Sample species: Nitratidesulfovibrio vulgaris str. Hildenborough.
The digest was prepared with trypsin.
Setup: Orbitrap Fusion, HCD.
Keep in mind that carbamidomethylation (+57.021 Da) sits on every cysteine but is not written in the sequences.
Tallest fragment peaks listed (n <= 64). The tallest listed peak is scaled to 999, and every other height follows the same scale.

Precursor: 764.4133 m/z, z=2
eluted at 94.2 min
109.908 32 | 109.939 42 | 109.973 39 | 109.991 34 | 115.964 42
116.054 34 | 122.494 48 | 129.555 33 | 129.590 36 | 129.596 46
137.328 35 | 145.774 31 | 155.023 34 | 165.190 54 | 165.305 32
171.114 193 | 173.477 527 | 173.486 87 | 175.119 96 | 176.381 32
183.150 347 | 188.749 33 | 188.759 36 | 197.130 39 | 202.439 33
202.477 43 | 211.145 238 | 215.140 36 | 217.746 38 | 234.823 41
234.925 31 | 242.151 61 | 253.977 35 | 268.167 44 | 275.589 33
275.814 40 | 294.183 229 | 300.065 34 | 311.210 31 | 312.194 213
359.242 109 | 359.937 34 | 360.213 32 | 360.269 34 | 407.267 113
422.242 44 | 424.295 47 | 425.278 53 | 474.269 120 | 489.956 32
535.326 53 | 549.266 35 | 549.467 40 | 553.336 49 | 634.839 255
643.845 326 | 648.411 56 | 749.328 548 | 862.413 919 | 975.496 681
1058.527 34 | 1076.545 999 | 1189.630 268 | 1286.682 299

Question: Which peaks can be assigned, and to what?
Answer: 171.114 b(2); 175.119 y(1); 183.150 internal-PL-CO; 197.130 internal-LT-H2O; 211.145 internal-PL; 215.140 internal-LT; 242.151 b(3); 294.183 internal-PLT-H2O; 312.194 internal-PLT; 359.242 y(3); 425.278 internal-PLTI; 474.269 y(4); 535.326 b(6)-H2O; 553.336 b(6); 634.839 y(11)-H2O²⁺; 643.845 y(11)²⁺; 648.411 b(7)-H2O; 749.328 y(6); 862.413 y(7); 975.496 y(8); 1058.527 y(9)-H2O; 1076.545 y(9); 1189.630 y(10); 1286.682 y(11)

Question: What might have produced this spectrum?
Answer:
1. LGAPLTILCDDALR (very strong, 99%)